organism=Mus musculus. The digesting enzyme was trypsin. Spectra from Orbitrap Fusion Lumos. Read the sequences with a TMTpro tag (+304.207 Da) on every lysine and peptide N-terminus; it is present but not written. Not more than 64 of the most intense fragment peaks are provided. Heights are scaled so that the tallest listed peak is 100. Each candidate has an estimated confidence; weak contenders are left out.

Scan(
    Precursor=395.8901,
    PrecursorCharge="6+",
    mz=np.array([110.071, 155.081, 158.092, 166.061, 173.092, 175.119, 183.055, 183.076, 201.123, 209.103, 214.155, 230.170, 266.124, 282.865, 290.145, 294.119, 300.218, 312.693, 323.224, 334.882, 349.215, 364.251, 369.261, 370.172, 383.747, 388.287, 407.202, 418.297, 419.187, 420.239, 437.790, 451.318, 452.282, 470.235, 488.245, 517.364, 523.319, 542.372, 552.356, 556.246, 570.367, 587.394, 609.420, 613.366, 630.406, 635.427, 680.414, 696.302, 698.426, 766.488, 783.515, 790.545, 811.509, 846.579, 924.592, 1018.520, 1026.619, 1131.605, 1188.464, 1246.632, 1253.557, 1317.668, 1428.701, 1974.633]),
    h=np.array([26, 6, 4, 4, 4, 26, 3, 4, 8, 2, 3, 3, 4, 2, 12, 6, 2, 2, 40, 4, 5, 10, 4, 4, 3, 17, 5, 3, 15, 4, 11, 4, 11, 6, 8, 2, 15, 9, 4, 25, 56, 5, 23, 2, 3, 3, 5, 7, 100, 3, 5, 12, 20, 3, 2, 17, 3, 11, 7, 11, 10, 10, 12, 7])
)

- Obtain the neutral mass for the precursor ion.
  Taking the proton mass 1.00728 off the m/z and then multiplying by 6 gives 2369.297 Da.

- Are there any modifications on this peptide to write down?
  No.

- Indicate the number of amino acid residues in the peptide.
  15 residues.

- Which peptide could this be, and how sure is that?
  KHQLLEADISAHEDR
Reliability: very strong

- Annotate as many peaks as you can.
  175.119 y1; 290.145 y2; 419.187 y3; 556.246 y4; 369.261 b1^2; 437.790 b2^2; 334.882 b3^3; 158.092 y1-NH3; 696.302 y6-H2O; 846.579 a2; 110.071 imm H

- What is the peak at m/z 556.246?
  At m/z 556.246: y4, corresponding to the last 4 residues (HEDR), charge 1+.

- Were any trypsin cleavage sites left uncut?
  Missed sites: 1, after K1.